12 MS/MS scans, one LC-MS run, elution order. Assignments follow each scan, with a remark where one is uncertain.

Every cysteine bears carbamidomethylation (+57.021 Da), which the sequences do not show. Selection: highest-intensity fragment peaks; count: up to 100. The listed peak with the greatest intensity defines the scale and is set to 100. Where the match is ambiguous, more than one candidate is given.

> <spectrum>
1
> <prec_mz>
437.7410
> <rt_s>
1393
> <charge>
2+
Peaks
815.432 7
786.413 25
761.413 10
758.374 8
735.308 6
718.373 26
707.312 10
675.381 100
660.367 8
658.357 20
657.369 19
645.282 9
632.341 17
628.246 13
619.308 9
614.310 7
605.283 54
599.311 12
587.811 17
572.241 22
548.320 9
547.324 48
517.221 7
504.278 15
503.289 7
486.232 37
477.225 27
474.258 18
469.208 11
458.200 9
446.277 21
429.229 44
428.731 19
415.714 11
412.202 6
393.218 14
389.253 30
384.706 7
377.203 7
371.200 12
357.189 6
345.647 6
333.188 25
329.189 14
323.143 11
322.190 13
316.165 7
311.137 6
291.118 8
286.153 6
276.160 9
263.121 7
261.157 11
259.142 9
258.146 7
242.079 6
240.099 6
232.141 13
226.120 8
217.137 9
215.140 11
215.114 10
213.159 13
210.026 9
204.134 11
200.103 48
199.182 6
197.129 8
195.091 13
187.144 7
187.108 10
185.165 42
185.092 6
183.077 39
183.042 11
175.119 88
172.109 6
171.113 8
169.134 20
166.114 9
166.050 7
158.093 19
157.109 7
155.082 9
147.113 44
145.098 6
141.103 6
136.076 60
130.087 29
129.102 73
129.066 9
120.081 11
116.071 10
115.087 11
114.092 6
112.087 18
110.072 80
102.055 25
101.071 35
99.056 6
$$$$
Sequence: RVDDITR (prob. 0.90) / AQQTLTGR (prob. 0.05)
More than one peptide fits the precursor and some of the fragments.
Observed mass: 873.467 Da
Annotated peaks (top candidate): imm(R-NH3) = 112.087, y1-H2O = 157.109, y1-NH3 = 158.093, y1 = 175.119, y2-NH3 = 259.142, b3 = 371.200, y3 = 389.253, precursor-H2O(2+) = 428.731, precursor-NH3(2+) = 429.229, b4-NH3 = 469.208, b4 = 486.232, y4 = 504.278, b5 = 599.311, y5 = 619.308, y6 = 718.373

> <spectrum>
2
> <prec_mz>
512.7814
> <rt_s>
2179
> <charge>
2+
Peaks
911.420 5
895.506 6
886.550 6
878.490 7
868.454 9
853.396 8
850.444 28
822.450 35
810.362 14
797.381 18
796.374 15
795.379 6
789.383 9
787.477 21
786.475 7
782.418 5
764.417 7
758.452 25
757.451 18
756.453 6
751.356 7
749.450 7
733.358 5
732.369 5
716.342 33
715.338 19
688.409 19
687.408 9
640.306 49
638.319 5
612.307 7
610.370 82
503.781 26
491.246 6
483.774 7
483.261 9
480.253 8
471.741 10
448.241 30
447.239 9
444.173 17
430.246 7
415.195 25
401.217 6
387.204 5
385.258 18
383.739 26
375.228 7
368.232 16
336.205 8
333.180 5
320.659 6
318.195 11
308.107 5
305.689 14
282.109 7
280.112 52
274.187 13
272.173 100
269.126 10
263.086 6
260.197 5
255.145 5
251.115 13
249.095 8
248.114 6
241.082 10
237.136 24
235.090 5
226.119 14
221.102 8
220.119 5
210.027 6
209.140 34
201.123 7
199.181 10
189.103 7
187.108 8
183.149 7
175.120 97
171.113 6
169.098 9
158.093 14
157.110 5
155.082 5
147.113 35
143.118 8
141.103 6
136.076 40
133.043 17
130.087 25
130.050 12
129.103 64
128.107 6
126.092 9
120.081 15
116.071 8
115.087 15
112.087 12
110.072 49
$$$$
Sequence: [Acetyl]-SERPQPLR (prob. 0.65)
Observed mass: 1023.548 Da
Annotated peaks: imm(R-NH3) = 112.087, b1 = 130.050, y1-H2O = 157.110, y1-NH3 = 158.093, y1 = 175.120, b2-H2O = 241.082, b4-NH3(2+) = 248.114, y5(2+) = 305.689, b5(2+) = 320.659, y3-NH3 = 368.232, y6-NH3(2+) = 375.228, y6(2+) = 383.739, y3 = 385.258, a3 = 387.204, b3 = 415.195, precursor-H2O(2+) = 503.781, y5 = 610.370, b5 = 640.306, y6-NH3 = 749.450, a7 = 822.450, b7 = 850.444, y7-NH3 = 878.490, y7 = 895.506

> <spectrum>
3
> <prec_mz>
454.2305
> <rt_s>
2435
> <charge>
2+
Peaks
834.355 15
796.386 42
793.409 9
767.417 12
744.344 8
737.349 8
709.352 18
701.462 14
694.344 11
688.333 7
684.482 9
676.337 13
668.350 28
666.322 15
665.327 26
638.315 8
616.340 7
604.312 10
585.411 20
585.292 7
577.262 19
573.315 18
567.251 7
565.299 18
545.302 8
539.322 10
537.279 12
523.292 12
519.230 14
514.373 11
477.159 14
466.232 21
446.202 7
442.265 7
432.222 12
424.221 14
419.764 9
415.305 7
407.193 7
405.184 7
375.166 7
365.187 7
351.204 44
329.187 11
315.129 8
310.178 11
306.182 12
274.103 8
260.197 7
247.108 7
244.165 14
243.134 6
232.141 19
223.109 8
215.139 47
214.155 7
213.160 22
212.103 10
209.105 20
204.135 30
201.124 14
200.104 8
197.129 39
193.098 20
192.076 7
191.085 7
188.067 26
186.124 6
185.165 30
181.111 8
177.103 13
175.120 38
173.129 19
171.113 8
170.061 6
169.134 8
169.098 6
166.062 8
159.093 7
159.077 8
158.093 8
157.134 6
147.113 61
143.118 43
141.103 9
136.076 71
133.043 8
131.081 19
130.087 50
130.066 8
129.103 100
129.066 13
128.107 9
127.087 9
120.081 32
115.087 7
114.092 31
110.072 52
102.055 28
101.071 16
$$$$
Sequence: NKM[Oxidation]EELK (prob. 0.65)
Observed mass: 906.446 Da
Annotated peaks: imm(E) = 102.055, y1-H2O = 129.103, y1-NH3 = 130.087, y1 = 147.113, y2 = 260.197, b4 = 519.230, y5 = 665.327, y6 = 793.409

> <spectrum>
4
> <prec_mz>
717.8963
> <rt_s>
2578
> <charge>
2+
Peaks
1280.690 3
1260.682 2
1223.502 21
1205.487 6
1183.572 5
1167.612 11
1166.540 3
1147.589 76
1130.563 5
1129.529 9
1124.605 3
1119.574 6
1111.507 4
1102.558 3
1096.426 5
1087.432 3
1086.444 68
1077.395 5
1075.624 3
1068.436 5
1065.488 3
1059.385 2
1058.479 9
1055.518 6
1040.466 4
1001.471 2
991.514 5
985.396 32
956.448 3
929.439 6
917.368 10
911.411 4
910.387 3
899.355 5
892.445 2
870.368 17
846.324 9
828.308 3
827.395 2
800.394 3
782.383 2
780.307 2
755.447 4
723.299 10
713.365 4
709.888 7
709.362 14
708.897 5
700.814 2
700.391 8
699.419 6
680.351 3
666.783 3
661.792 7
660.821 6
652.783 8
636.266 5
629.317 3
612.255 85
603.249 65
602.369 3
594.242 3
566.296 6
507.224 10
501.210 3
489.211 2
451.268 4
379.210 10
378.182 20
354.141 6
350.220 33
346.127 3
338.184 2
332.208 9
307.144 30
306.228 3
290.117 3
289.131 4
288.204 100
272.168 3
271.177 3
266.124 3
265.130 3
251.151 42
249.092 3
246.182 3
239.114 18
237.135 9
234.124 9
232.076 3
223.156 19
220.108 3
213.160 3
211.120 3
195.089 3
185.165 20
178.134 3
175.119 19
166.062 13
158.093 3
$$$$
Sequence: HISGERPLAADLR (prob. 0.55)
Observed mass: 1433.778 Da
Annotated peaks: y1-NH3 = 158.093, y1 = 175.119, a2 = 223.156, b2 = 251.151, y2-NH3 = 271.177, y2 = 288.204, b3 = 338.184, b6 = 680.351, precursor-H2O(2+) = 708.897, y7 = 755.447, b11-NH3 = 1130.563, b11 = 1147.589, y11-NH3 = 1167.612, b12 = 1260.682, y12-NH3 = 1280.690
Probably co-isolated: LVHTDFSEEACK (2+, m/z 718.33): b2 = 213.160, y2 = 307.144, b3 = 350.220, y3 = 378.182, b4 = 451.268, y4 = 507.224, b5 = 566.296, y5 = 636.266, b6 = 713.365, y6 = 723.299, b7 = 800.394, y7 = 870.368, b8 = 929.439, y8 = 985.396, b9 = 1058.479, y9 = 1086.444, y10 = 1223.502

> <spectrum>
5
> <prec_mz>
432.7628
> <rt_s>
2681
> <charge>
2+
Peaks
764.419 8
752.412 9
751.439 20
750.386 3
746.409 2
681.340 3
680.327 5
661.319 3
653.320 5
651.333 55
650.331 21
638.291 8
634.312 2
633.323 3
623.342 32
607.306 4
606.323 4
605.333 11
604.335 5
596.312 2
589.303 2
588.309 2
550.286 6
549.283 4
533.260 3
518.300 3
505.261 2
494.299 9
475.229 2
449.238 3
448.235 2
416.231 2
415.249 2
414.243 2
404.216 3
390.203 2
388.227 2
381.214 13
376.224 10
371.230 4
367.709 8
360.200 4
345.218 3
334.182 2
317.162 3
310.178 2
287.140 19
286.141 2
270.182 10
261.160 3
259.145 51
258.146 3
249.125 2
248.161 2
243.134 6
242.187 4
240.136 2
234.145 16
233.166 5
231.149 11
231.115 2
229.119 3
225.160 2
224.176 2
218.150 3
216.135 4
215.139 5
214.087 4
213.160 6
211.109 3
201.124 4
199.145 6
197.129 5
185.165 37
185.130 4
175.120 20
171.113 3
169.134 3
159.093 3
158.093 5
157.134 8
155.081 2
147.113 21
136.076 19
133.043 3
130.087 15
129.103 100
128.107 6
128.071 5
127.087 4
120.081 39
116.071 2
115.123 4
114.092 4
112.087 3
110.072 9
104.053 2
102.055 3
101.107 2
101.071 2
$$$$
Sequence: LKELFSK (prob. 0.75) / IKEIFSK (prob. 0.15)
I/L variants: identical fragment masses.
Observed mass: 863.511 Da
Annotated peaks (top candidate): imm(K) = 101.107, imm(E) = 102.055, imm(F) = 120.081, y1-H2O = 129.103, y1-NH3 = 130.087, y1 = 147.113, y2-H2O = 216.135, b2-H2O = 224.176, b2-NH3 = 225.160, y2 = 234.145, b2 = 242.187, y6-NH3(2+) = 367.709, b3 = 371.230, y6(2+) = 376.224, y3 = 381.214, int. ELF = 390.203, y4 = 494.299, int. KELF = 518.300, y5-H2O = 605.333, y5 = 623.342, y6 = 751.439

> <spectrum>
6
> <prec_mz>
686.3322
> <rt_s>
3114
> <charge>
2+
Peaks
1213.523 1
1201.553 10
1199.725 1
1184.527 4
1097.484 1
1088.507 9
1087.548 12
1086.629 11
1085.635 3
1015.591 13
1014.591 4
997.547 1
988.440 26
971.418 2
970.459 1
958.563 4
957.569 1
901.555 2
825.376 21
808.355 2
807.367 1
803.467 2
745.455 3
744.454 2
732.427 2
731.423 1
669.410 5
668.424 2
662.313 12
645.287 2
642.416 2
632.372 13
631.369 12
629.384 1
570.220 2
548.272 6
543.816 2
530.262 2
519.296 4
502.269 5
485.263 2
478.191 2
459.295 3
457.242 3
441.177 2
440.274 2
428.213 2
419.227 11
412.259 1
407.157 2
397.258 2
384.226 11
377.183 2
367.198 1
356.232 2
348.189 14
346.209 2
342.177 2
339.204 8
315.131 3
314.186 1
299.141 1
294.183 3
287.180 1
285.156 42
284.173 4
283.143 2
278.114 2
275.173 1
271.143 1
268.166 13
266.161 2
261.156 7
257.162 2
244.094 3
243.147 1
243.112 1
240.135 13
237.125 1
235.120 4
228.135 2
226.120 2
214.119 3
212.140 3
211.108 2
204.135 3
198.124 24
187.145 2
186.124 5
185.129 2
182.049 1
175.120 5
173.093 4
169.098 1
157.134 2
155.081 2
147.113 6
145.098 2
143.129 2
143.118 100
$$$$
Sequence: not identified
Observed mass: 1370.650 Da

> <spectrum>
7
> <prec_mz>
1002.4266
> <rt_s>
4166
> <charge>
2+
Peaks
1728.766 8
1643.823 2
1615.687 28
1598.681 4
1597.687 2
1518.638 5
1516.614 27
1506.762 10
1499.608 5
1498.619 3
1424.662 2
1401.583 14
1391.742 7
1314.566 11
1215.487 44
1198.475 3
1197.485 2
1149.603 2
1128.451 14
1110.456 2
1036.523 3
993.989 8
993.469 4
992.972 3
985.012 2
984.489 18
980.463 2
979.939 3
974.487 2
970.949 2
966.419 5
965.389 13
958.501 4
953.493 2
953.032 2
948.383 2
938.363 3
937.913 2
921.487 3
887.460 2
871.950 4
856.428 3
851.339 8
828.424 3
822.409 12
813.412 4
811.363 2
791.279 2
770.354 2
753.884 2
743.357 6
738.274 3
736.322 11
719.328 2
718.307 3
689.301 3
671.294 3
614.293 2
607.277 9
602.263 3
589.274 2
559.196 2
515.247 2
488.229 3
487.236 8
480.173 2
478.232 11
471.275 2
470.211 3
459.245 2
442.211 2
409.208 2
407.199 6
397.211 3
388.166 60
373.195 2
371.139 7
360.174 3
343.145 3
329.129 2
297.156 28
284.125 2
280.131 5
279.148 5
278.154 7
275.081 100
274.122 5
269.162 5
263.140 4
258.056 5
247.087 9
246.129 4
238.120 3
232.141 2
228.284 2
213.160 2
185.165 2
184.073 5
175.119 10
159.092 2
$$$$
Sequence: no confident match
Observed mass: 2002.839 Da

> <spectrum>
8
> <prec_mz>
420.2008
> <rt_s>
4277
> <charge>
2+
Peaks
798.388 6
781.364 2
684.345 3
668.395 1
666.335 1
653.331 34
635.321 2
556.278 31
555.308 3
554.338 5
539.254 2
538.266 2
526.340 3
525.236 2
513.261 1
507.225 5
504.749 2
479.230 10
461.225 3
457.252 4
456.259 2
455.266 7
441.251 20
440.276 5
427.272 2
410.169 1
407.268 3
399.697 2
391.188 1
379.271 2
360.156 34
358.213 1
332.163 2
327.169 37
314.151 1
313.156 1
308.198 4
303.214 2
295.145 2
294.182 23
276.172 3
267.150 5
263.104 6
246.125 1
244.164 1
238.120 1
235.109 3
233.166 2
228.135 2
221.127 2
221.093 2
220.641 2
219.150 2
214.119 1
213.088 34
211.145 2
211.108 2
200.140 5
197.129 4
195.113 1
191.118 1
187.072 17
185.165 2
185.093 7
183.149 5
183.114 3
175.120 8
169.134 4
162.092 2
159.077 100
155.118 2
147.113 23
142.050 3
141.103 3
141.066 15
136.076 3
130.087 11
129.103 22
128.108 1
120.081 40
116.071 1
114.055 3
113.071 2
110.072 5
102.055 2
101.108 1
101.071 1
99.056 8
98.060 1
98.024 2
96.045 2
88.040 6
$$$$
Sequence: DAPDFFK (prob. 0.85)
Observed mass: 838.387 Da
Annotated peaks: a1 = 88.040, imm(K) = 101.108, imm(F) = 120.081, y1-H2O = 129.103, y1-NH3 = 130.087, y1 = 147.113, a2 = 159.077, int. PD-CO = 185.093, b2 = 187.072, int. PD = 213.088, int. DF-CO = 235.109, int. DF = 263.104, int. FF-CO = 267.150, y2-H2O = 276.172, y2 = 294.182, int. FF = 295.145, y5(2+) = 327.169, int. PDF = 360.156, int. DFF = 410.169, y3 = 441.251, int. PDFF = 507.225, y4-H2O = 538.266, y4-NH3 = 539.254, y4 = 556.278, y5-H2O = 635.321, y5 = 653.331
Probably co-isolated: VPPIFVNLNEDHKR (4+, m/z 420.23): y1 = 175.120, b2 = 197.129, y2 = 303.214, b4 = 407.268, y3 = 440.276, b5 = 554.338, y5 = 684.345, y6 = 798.388

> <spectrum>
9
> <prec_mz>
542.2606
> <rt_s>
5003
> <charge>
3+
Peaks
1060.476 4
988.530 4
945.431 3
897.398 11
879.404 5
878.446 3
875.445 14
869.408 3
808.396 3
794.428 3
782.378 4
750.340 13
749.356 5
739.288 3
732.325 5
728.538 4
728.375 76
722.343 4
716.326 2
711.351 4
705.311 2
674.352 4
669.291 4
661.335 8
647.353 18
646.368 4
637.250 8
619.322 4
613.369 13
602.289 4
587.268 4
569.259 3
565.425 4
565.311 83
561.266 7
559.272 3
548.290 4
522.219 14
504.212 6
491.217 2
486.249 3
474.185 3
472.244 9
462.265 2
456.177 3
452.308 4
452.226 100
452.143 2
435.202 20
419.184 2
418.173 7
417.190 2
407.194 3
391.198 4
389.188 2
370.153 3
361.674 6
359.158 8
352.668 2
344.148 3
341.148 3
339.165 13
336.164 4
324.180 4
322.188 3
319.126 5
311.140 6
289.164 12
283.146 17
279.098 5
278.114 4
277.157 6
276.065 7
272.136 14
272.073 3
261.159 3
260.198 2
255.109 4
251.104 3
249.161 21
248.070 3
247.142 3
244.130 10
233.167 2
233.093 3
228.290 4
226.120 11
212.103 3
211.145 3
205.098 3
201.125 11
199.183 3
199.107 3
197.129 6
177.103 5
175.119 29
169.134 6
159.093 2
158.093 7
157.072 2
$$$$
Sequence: no confident match
Observed mass: 1623.760 Da

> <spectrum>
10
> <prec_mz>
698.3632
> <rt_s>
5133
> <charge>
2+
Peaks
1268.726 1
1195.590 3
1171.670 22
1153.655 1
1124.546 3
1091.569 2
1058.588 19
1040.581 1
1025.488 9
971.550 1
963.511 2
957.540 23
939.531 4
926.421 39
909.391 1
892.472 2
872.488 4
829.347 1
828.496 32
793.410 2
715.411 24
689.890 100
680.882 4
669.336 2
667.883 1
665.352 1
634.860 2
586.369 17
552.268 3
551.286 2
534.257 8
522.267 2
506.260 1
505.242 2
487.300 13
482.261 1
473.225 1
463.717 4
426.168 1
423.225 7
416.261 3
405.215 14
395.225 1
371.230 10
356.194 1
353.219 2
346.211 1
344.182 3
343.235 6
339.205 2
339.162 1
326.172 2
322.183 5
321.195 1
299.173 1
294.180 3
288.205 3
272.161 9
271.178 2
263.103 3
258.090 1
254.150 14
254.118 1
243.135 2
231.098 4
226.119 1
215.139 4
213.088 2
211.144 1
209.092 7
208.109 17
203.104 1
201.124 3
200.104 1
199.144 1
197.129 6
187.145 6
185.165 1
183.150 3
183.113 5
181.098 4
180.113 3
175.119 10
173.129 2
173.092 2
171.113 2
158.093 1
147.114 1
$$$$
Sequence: VTAVVPCFPYSR (prob. 0.90)
Observed mass: 1394.712 Da
Annotated peaks: y1-NH3 = 158.093, a2 = 173.129, y1 = 175.119, b2-H2O = 183.113, b2 = 201.124, b3-H2O = 254.150, b3 = 272.161, a4 = 343.235, b4-H2O = 353.219, b4 = 371.230, y7(2+) = 463.717, y4-NH3 = 505.242, y4 = 522.267, y5 = 669.336, y7-NH3 = 909.391, y7 = 926.421, y8 = 1025.488, y9 = 1124.546, y10 = 1195.590
Probably co-isolated: QPLTELEVAQLR (2+, m/z 698.90): b2 = 226.119, y2 = 288.205, b3 = 339.205, y3 = 416.261, y4 = 487.300, y5 = 586.369, y6 = 715.411, y7 = 828.496, y8 = 957.540, y9 = 1058.588, y10 = 1171.670, y11 = 1268.726

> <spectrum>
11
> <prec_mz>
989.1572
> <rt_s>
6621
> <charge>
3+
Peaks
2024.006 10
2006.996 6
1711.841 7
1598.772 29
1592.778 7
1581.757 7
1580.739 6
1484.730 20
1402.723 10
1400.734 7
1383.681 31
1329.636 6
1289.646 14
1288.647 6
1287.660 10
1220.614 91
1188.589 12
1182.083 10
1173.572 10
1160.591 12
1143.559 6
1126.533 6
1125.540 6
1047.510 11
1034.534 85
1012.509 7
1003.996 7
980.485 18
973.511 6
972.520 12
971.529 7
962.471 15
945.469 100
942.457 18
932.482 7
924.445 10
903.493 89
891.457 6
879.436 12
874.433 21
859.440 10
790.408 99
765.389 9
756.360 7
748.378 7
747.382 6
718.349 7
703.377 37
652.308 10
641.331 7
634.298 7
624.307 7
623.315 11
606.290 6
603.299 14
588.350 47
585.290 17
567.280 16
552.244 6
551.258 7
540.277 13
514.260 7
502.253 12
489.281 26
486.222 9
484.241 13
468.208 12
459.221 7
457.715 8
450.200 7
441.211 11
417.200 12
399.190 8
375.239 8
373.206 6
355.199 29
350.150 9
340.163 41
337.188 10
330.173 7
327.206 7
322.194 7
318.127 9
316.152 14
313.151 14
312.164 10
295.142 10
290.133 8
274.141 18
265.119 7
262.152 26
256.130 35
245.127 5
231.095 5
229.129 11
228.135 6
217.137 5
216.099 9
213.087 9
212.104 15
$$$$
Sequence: unknown
Observed mass: 2964.450 Da
Some peaks fit a peptide that may have been co-isolated: EFNDALELDTIVNASGDR (2+, m/z 989.97): y7 = 718.349, y9 = 932.482, y10 = 1047.510, y11 = 1160.591, y13 = 1402.723

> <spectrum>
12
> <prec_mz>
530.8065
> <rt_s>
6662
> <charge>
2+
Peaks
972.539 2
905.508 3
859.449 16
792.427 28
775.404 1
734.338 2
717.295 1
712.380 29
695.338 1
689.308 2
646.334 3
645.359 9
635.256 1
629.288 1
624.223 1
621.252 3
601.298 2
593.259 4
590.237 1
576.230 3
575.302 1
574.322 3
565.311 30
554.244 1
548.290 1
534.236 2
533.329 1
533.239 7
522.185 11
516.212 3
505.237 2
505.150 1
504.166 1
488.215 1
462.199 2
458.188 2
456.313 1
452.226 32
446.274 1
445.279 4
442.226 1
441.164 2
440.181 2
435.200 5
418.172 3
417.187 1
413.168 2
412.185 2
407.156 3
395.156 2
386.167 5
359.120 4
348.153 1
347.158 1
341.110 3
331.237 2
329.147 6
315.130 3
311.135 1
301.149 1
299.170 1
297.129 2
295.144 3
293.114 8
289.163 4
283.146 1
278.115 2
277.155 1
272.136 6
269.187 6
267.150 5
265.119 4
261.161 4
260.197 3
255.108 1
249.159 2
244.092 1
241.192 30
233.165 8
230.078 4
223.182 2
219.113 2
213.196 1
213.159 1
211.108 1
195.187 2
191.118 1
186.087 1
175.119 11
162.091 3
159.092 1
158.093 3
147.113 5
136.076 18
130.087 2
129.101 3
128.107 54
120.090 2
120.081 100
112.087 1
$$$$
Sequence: unassigned
Observed mass: 1059.598 Da
Some peaks fit a peptide that may have been co-isolated: YENDVLFFIYNR (3+, m/z 531.60): y1 = 175.119, y2 = 289.163, b2 = 293.114, b3 = 407.156, y3 = 452.226, b4 = 522.185, y4 = 565.311, b5 = 621.252, y5 = 712.380, b6 = 734.338, y6 = 859.449

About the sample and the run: The sample comes from Bombyx mori. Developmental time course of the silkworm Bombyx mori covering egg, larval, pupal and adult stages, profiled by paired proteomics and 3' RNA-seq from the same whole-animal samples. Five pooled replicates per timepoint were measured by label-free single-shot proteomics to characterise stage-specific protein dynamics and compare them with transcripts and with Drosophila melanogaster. Experimental condition: material: whole animal; time: pupa, day 3 post-pupation; stage: pupa. The protease here was trypsin. Acquired on Orbitrap Exploris 480 with HCD.